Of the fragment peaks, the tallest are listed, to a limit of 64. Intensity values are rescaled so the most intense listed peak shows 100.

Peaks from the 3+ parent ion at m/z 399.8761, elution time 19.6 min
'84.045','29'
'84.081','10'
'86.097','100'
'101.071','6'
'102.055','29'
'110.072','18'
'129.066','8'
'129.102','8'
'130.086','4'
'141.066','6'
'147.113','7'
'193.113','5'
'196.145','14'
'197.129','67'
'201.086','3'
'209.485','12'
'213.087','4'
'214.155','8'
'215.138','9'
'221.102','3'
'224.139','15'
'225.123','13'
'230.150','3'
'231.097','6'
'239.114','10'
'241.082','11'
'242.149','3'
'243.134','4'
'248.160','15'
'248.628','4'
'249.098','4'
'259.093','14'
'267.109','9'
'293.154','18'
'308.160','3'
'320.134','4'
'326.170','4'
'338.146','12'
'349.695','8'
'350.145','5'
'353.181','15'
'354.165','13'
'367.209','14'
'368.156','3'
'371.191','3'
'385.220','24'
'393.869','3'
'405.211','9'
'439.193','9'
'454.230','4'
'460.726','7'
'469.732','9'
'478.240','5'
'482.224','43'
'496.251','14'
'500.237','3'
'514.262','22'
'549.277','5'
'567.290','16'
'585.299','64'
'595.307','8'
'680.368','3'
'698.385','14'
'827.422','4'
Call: QLEEIAEHTK
ID confidence: near certain
Modified residues: none; Molecular formula: C51H84N14O19; Monoisotopic mass: 1196.6037 Da; Precursor error: +2.3 ppm; Backbone bonds with an ion: 8 of 9; Species: Toxoplasma gondii; Neutral mass: 1196.606 Da
Fragment ions: 84.045 [imm(E-H2O)], 84.081 [imm(K-NH3)], 86.097 [imm(L/I)], 101.071 [a1], 102.055 [imm(E)], 110.072 [imm(H)], 129.102 [y1-H2O], 130.086 [y1-NH3], 147.113 [y1], 193.113 [y3++], 201.086 [internal-AE], 214.155 [a2], 215.138 [internal-LE-CO], 221.102 [internal-HT-H2O], 224.139 [b2-H2O], 225.123 [b2-NH3], 230.150 [y2-H2O], 231.097 [internal-EE-CO], 239.114 [internal-HT], 241.082 [internal-EE-H2O], 242.149 [b2], 243.134 [internal-LE], 248.160 [y2], 248.628 [y4-H2O++], 249.098 [internal-EH-H2O], 259.093 [internal-EE], 267.109 [internal-EH], 293.154 [y5++], 320.134 [internal-AEH-H2O], 338.146 [internal-AEH], 349.695 [y6++], 350.145 [internal-EHT-H2O], 353.181 [b3-H2O], 354.165 [b3-NH3], 367.209 [y3-H2O], 368.156 [internal-EHT], 371.191 [b3], 385.220 [y3], 393.869 [parent-H2O+++], 405.211 [y7-H2O++], 439.193 [internal-AEHT], 469.732 [y8-H2O++], 482.224 [b4-H2O], 496.251 [y4-H2O], 500.237 [b4], 514.262 [y4], 567.290 [y5-H2O], 585.299 [y5], 595.307 [b5-H2O], 680.368 [y6-H2O], 698.385 [y6], 827.422 [y7]

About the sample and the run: organism=Toxoplasma gondii GT1. Tachyzoite lysates immunoprecipitated with anti-HA (Protein A beads); inputs urea/trypsin digested, IPs digested with iST kit (Trypsin/LysC); nanoLC C18 90 min gradient on Q Exactive HF, DDA top20 HCD. Sample conditions: material: tachyzoites. Digestion protease: trypsin.